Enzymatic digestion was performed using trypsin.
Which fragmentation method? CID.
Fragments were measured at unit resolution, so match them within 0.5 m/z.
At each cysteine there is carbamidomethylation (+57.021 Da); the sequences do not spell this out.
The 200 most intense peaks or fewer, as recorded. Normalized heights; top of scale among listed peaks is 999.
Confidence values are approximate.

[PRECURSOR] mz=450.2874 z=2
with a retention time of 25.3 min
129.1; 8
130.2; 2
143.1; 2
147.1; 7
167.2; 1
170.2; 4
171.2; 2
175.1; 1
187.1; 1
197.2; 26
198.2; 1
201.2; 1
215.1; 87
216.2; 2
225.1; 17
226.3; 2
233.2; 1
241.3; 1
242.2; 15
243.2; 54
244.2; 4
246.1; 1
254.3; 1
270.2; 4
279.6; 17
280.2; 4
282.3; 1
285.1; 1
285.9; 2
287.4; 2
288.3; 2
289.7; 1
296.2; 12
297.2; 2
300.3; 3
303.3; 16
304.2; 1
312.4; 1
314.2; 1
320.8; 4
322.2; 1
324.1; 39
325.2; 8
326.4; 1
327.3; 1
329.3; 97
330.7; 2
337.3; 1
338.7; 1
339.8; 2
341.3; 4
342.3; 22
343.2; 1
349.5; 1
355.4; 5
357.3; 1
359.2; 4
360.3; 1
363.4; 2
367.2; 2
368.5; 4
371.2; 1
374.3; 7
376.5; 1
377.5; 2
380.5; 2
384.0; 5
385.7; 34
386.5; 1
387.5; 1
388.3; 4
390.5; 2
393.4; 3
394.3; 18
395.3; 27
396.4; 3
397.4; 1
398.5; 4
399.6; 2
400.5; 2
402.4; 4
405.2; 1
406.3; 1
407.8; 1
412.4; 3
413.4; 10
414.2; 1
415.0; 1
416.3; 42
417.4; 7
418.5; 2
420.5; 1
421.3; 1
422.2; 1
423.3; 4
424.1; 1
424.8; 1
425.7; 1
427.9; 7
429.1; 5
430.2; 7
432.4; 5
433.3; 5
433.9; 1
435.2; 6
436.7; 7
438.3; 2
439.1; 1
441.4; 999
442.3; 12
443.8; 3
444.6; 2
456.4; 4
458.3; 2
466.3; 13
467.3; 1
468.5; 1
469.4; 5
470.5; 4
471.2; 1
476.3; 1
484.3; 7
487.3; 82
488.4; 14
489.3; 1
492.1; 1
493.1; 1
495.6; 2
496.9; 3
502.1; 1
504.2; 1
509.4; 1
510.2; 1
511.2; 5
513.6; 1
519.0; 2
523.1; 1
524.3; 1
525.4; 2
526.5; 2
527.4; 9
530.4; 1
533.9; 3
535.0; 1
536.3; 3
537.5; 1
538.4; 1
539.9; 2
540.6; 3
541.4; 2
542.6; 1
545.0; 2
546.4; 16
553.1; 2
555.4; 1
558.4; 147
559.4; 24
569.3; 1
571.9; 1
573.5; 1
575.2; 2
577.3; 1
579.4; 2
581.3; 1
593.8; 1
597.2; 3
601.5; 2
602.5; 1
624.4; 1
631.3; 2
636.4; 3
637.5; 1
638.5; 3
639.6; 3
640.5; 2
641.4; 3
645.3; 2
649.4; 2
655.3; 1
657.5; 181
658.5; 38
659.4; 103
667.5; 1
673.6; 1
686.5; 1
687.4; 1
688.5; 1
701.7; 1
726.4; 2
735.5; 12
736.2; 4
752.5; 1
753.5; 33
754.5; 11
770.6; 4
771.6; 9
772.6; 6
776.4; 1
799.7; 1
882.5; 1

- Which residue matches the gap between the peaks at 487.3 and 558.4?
  With a residue mass of 71.0, alanine (A) matches the gap of 71.1.

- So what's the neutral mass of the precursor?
  From (m/z − 1.00728) × 2 we get 898.560 Da.

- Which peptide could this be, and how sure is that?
  EIVAALRK
Est. probability: 99%

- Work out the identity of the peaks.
  441.4 p-H2O²⁺; 657.5 y6; 558.4 y5; 329.3 y6²⁺; 215.1 a2; 487.3 y4; 243.2 b2; 416.3 y3; 324.1 b3-H2O; 658.5 y6 M+1; 385.7 y7²⁺; 753.5 b7; 395.3 b4-H2O; 559.4 y5 M+1; 342.3 b3; 488.4 y4 M+1; 754.5 b7 M+1; 417.4 y3 M+1; 396.4 b4-H2O M+1